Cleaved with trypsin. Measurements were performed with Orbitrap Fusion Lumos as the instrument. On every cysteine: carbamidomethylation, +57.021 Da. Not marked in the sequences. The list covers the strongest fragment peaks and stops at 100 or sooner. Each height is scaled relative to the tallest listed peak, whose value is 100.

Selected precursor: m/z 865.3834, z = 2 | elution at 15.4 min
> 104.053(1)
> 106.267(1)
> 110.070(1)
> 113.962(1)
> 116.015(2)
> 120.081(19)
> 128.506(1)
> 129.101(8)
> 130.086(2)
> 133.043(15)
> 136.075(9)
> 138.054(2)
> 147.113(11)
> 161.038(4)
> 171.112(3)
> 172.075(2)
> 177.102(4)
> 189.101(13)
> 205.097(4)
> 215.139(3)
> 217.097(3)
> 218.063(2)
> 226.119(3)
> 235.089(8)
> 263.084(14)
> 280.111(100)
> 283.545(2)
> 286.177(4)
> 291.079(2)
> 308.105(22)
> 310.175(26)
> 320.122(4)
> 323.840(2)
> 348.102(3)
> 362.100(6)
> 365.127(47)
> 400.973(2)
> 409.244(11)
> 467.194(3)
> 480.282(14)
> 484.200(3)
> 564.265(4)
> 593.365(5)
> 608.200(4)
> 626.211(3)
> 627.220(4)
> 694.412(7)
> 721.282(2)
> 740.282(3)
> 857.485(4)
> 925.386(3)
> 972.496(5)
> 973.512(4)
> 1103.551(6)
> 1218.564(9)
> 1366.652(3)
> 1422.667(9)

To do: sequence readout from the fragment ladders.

In neutral form, the 2+ precursor at m/z 865.3834 has a mass of 1728.752 Da.

We read the y series from the C-terminus, starting from water plus a proton (19.018):
y1 147.113: +128.095 = K
y2 310.175: +163.062 = Y
y3 409.244: +99.069 = V
y4 480.282: +71.038 = A
y5 593.365: +113.083 = L/I
y6 694.412: +101.047 = T
y7 857.485: +163.073 = Y
y8 972.496: +115.011 = D
y9 1103.551: +131.055 = M
y10 1218.564: +115.013 = D
y12 1422.667: +204.103 = a gap that could be F + G
End of the y ladder to MH+: 307.09 = a gap that could be C(+57.02) + F

For the b series, read from the N-terminus and start from a proton (1.007):
b2 308.105: +307.098 = a gap that could be C(+57.02) + F
b3 365.127: +57.022 = G
b5 627.220: +262.093 = a gap that could be D + F, or M + M

From b 365.127, y 1218.564 and the neutral mass: 147.08 = F

What the steps support is <307.098>GFDMDYTLAVYK; they leave the rest open. L = Leu or Ile.

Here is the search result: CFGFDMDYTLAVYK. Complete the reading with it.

C[+57.0215]F weighs 307.099, for the gap of 307.098.
Peptide mass: 1728.753 Da (calculated).

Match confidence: near certain, 99%
Fragment assignments:
104.053: imm M
120.081: imm F
129.101: y1-H2O
130.086: y1-NH3
133.043: a1
136.075: imm Y
147.113: y1
171.112: int AV
177.102: int FG-CO
205.097: int FG
215.139: int TL
280.111: a2
286.177: int TLA
308.105: b2
310.175: y2
320.122: int GFD
362.100: int DMD
365.127: b3
409.244: y3
467.194: int FGFD
480.282: y4
593.365: y5
627.220: b5
694.412: y6
857.485: y7
972.496: y8
1103.551: y9
1218.564: y10
1422.667: y12